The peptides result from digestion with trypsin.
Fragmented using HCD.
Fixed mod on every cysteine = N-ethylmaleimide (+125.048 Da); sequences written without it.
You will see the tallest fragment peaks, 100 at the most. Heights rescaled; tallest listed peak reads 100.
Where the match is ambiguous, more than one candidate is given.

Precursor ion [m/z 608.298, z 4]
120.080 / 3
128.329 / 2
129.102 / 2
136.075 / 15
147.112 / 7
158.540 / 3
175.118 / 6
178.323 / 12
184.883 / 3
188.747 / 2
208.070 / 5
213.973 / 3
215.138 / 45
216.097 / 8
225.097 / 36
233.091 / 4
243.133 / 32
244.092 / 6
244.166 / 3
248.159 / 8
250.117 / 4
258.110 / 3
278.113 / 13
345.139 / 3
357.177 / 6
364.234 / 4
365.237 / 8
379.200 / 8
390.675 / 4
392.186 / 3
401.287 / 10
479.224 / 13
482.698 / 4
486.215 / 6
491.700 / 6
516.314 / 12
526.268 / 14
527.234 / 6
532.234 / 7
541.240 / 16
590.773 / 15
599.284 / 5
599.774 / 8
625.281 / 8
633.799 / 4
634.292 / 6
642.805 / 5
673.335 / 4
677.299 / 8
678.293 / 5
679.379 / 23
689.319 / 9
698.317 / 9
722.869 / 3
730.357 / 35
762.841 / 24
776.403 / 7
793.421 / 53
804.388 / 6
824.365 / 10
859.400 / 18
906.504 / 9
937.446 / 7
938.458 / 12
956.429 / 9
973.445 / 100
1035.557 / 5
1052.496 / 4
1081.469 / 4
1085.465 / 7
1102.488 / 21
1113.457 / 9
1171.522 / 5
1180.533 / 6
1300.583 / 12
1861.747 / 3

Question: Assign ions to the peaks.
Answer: 136.075 (imm(Y)), 175.118 (y_1), 225.097 (b_2), 345.139 (int(SQE)), 357.177 (int(EIN)), 390.675 (b_7^2+), 401.287 (y_3), 482.698 (b_9-H2O^2+), 491.700 (b_9^2+), 516.314 (y_4), 532.234 (b_10-H2O^2+), 541.240 (b_10^2+), 590.773 (b_11^2+), 625.281 (b_6-H2O), 634.292 (b_12^2+), 677.299 (b_18^3+), 679.379 (y_5), 689.319 (b_13-H2O^2+), 698.317 (b_13^2+), 762.841 (b_14^2+), 776.403 (y_6-NH3), 793.421 (y_6), 906.504 (y_7), 1035.557 (y_8), 1081.469 (b_10), 1180.533 (b_11)

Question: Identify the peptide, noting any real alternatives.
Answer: SHPSYAHDSVVSQEINYDLIR (almost certain, 99%)

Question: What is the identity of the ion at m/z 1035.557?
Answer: The m/z 1035.557 peak is y_8, meaning the last 8 residues (EINYDLIR), charge 1+.

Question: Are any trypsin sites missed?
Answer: No site was missed.